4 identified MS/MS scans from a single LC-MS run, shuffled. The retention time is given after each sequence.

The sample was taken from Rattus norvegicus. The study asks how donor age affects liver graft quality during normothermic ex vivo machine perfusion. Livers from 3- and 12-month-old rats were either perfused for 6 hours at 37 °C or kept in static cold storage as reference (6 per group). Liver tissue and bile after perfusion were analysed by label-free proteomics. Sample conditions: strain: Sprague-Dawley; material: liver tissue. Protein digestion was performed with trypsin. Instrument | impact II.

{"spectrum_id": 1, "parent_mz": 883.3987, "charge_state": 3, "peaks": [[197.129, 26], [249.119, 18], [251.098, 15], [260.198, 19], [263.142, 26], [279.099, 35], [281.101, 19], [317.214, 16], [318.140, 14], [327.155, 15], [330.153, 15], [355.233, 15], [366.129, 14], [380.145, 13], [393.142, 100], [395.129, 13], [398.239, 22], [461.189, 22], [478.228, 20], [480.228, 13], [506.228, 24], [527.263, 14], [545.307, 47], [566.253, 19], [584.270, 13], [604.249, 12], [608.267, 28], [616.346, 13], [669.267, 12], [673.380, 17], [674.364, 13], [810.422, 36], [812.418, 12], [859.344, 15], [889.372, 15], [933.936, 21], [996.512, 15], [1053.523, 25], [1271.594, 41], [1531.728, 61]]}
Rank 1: YDNLFETSFPYSMGWHGAPMGLK (99%)
Ions assigned: 251.098 [a2], 260.198 [y2], 279.099 [b2], 317.214 [y3], 393.142 [b3], 478.228 [a4], 506.228 [b4], 527.263 [y10^2], 545.307 [y5], 584.270 [y11-NH3^2], 616.346 [y6], 673.380 [y7], 810.422 [y8], 933.936 [y17^2], 996.512 [y9], 1053.523 [y10], 1271.594 [y12], 1531.728 [y14]
RT (min): 89.4

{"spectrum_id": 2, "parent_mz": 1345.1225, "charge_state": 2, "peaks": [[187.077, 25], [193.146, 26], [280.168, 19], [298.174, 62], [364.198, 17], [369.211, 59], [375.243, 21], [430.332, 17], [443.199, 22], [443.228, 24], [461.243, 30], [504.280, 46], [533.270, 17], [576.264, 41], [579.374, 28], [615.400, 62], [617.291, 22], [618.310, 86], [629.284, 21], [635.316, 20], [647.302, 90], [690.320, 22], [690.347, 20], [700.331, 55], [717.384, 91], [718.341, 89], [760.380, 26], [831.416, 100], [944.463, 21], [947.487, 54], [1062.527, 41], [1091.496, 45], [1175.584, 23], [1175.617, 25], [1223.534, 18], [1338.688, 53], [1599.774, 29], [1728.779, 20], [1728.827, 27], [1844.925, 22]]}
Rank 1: APVTYDALMEMEYLDMVVNESLR (99%)
Ions assigned: 298.174 [PVT internal], 369.211 [b4], 504.280 [y4], 576.264 [PVTYD internal], 618.310 [y5], 629.284 [b6-H2O], 647.302 [b6], 690.347 [a7], 700.331 [b7-H2O], 717.384 [y6], 718.341 [b7], 831.416 [b8], 944.463 [b9-H2O], 947.487 [y8], 1062.527 [y9], 1091.496 [b10], 1175.617 [y10], 1338.688 [y11]
RT (min): 103.8

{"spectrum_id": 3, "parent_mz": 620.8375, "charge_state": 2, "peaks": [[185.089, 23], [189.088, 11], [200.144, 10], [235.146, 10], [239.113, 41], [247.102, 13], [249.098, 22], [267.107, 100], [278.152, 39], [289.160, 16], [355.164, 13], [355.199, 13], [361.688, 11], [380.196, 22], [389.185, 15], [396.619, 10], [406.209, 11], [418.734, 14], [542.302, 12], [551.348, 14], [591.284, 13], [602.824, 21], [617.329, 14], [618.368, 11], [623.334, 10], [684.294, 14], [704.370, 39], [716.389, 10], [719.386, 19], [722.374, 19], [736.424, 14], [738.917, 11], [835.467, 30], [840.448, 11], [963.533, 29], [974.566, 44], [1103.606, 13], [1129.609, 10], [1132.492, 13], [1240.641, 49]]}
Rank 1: HEIIQTLQMK (99%)
Ions assigned: 239.113 [a2], 249.098 [b2-H2O], 267.107 [b2], 278.152 [y2], 361.688 [b6^2], 380.196 [b3], 389.185 [y3-NH3], 406.209 [y3], 704.370 [b6-H2O], 722.374 [b6], 835.467 [b7], 963.533 [b8], 974.566 [y8], 1103.606 [y9]
RT (min): 38.8

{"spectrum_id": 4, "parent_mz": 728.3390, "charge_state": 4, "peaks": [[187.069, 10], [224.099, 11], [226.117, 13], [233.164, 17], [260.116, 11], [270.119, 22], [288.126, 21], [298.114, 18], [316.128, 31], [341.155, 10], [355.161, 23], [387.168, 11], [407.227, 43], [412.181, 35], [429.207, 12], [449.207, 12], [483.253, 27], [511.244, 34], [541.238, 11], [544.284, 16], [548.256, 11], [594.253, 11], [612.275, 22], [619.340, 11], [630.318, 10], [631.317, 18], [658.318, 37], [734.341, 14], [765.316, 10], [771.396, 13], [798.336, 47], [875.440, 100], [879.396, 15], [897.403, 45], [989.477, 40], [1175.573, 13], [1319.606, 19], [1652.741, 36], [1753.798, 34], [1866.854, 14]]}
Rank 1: EWAPGAEGVFLTGEFSGWNPFSHPYK (99%)
Ions assigned: 187.069 [EG internal], 226.117 [APG internal], 298.114 [b2-H2O], 316.128 [b2], 355.161 [PGAE internal], 387.168 [b3], 407.227 [y3], 412.181 [PGAEG internal], 541.238 [b5], 544.284 [y4], 612.275 [b6], 631.317 [y5], 798.336 [b8], 875.440 [y7], 879.396 [b9-H2O], 897.403 [b9], 989.477 [y8], 1175.573 [y9], 1319.606 [y11], 1652.741 [y14], 1753.798 [y15], 1866.854 [y16]
RT (min): 97.3